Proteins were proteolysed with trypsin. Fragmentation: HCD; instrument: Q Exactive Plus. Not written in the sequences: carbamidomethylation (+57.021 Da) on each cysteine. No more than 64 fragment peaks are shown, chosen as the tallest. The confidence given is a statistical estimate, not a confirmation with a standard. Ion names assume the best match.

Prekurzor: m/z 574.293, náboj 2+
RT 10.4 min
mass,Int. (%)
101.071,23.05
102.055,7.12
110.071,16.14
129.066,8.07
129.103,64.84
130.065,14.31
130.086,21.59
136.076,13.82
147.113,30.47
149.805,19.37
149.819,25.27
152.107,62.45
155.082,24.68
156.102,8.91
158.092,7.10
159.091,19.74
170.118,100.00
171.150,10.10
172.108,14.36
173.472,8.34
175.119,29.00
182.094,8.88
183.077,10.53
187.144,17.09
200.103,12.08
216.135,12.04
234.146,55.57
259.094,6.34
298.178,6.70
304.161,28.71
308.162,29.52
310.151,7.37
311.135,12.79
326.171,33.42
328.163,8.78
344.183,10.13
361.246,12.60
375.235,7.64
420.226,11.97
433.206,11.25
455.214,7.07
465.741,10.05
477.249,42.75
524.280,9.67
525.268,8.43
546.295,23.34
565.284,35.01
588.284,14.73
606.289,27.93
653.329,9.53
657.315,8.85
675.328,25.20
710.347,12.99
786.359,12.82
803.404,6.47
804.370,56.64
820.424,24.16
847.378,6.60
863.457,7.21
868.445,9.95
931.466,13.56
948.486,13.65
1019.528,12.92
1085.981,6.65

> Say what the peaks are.
129.103 → y1-H2O
234.146 → y2
477.249 → y4
565.284 → p-H2O++
147.113 → y1
606.289 → y5
820.424 → y6
101.071 → a1
130.086 → y1-NH3
159.091 → imm W
588.284 → y5-H2O
172.108 → a2
948.486 → y7
931.466 → y7-NH3
710.347 → b6-H2O
1019.528 → y8
311.135 → b3-NH3
200.103 → b2
216.135 → y2-H2O
420.226 → y3
183.077 → b2-NH3
465.741 → y7-H2O++
524.280 → b4-H2O
653.329 → b5-H2O
182.094 → b2-H2O
328.163 → b3
525.268 → b4-NH3
310.151 → b3-H2O
102.055 → imm E
803.404 → y6-NH3

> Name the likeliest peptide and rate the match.
  QAQK(hib)EGWSK (confidence 0.90)

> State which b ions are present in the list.
b2 and b3.

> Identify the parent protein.
Elongation factor Ts, mitochondrial (Tsfm, Q9CZR8), residues 84 to 92.

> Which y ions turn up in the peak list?
y1, y2, y3, y4, y5, y6, y7 and y8.

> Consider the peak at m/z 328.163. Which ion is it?
The peak at m/z 328.163 comes from b3, that is, the first 3 residues (QAQ), charge 1+.